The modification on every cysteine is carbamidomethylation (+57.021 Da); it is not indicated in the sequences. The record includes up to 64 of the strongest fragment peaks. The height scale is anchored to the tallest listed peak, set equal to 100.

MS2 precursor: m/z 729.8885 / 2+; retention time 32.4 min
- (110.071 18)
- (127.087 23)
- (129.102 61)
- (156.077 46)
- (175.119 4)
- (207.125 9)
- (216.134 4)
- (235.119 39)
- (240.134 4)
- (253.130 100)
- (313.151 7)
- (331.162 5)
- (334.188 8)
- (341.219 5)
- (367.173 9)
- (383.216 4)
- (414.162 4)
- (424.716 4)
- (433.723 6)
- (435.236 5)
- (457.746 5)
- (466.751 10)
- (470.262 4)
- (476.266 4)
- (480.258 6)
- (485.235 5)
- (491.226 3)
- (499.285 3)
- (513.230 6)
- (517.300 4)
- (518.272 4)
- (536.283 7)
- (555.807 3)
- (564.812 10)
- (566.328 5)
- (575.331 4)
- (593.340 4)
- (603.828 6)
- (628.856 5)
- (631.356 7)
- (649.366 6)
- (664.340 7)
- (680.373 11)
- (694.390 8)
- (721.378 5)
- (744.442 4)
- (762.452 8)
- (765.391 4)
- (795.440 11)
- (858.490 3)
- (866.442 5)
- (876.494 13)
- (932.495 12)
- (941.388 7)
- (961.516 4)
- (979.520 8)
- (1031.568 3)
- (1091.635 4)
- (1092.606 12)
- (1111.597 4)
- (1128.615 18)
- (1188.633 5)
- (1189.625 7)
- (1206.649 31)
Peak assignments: 156.077 = y1, 253.130 = y2, 367.173 = y3, 480.258 = y4, 593.340 = y5, 694.390 = y6, 795.440 = y7, 932.495 = y8, 466.751 = y8++, 1031.568 = y9, 1128.615 = y10, 564.812 = y10++, 628.856 = y11++, 331.162 = b3, 664.340 = b6, 765.391 = b7, 866.442 = b8, 433.723 = b8++, 979.520 = b9, 1092.606 = b10, 1206.649 = b11, 603.828 = b11++, 235.119 = y2-H2O, 457.746 = y8-H2O++, 1111.597 = y10-NH3, 555.807 = y10-H2O++, 313.151 = b3-H2O, 424.716 = b8-H2O++, 961.516 = b9-H2O, 1188.633 = b11-H2O, 1189.625 = b11-NH3, 721.378 = parent-NH3++, 216.134 = int(SK), 334.188 = int(PVH), 341.219 = int(ILN), 435.236 = int(PVHT), 536.283 = int(PVHTT), 649.366 = int(PVHTTI), 110.071 = immonium H
Shortlist: {"N[Deamidated]SKPVHTTILNPH": "99%"}
PTMs: deamidation on N1
Molecular formula: C64H103N19O20
Precursor mass error: -0.2 ppm
Matched intensity: 69%
Bonds covered: 11 of 12
Organism: Homo sapiens
Stretches of unproven order: N1-S2

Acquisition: Organism of origin: Homo sapiens. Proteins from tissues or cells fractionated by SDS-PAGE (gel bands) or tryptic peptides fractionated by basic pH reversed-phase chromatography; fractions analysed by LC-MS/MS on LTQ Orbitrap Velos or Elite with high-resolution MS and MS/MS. Recorded for this sample: clinical group: histologically normal; time: adult; material: frontal cortex; extract: basic reversed-phase peptide fractionation; method: basic reversed-phase fractionation, LTQ Orbitrap Elite; fraction: 06. Fragmentation technique: HCD.